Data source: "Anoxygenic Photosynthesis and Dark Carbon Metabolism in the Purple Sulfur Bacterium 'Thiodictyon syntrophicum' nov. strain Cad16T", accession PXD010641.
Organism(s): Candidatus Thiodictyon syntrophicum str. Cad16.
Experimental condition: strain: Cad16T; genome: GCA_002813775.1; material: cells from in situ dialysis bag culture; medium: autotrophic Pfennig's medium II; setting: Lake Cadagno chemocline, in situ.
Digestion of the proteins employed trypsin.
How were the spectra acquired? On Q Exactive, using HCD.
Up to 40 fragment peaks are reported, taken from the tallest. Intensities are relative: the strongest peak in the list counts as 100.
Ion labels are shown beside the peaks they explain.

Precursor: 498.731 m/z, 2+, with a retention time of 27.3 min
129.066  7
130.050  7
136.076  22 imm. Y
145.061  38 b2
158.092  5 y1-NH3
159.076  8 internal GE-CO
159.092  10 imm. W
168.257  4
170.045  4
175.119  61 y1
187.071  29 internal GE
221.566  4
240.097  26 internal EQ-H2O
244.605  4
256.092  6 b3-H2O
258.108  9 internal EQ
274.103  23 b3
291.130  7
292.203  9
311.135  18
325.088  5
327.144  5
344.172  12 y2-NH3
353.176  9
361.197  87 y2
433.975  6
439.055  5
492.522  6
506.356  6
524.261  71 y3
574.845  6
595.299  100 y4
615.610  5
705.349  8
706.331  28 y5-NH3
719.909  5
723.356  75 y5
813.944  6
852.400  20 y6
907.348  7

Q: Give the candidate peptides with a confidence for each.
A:
1. SGEQAYWR [99%]